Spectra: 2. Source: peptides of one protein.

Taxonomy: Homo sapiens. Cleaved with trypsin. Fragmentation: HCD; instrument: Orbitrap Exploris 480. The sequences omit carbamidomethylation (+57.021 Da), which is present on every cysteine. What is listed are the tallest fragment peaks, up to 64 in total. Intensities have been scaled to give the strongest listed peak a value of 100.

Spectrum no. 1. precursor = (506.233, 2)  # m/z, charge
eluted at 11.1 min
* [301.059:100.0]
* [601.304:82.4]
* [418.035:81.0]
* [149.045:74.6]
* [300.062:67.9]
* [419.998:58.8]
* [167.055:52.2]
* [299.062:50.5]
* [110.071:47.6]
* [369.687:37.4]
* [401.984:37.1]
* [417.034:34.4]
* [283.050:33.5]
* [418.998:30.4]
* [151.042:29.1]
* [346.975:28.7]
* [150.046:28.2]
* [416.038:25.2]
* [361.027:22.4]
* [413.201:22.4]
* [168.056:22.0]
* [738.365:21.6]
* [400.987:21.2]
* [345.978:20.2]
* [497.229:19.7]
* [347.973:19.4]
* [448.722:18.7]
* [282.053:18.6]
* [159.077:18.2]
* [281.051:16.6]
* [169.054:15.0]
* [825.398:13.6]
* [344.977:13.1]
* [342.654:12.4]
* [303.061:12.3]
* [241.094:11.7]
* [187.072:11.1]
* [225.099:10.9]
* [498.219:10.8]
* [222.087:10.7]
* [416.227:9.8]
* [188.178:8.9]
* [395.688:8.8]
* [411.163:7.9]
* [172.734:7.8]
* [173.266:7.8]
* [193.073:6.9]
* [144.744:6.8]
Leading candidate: DASHGQSGPR
Certainty: confident, 99%
Peak annotations:
- imm(H), 110.07
- a2, 159.08
- b2, 187.07
- y7 2+, 369.69
- b4, 411.16
- y8 2+, 413.20
- y4, 416.23
- y9 2+, 448.72
- p-H2O 2+, 497.23
- y6, 601.30
- y7, 738.37
- y8, 825.40

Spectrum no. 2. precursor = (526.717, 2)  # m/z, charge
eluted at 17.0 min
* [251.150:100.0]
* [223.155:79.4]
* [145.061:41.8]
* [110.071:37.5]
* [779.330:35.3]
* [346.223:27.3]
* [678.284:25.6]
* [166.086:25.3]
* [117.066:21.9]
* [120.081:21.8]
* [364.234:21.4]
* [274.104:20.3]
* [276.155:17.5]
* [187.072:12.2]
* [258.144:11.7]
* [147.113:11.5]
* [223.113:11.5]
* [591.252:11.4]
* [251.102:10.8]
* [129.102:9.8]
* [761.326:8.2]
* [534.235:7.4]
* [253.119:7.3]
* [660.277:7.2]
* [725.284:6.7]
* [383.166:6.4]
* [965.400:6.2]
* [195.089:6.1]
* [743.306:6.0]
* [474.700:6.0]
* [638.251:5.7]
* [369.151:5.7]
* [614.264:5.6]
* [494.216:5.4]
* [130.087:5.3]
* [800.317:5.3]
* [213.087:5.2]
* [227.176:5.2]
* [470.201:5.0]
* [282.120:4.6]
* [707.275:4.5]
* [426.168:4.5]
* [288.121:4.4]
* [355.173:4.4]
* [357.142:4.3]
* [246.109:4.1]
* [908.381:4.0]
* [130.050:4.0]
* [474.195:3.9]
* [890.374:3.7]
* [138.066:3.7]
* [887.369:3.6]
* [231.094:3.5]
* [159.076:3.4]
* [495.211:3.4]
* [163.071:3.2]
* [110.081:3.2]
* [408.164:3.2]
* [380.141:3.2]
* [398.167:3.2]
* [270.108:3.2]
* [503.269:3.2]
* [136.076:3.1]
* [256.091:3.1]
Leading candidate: SGETSGHSGSF
Certainty: confident, 99%
Peak annotations:
- imm(H), 110.07
- a2, 117.07
- imm(F), 120.08
- b2, 145.06
- internal GE-CO, 159.08
- y1, 166.09
- internal GE, 187.07
- internal GH, 195.09
- a3, 246.11
- y2, 253.12
- b3-H2O, 256.09
- internal GET-H2O, 270.11
- b3, 274.10
- internal SGH, 282.12
- internal GET, 288.12
- b4-H2O, 357.14
- internal SGHS, 369.15
- internal TSGH, 383.17
- y10-H2O 2+, 474.20
- y5, 534.24
- y6, 591.25
- b7-H2O, 638.25
- y7-H2O, 660.28
- y7, 678.28
- b8-H2O, 725.28
- b8, 743.31
- y8-H2O, 761.33
- y8, 779.33
- b9, 800.32
- y9-H2O, 890.37
- y9, 908.38
- y10, 965.40

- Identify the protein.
  Filaggrin (FLG, P20930).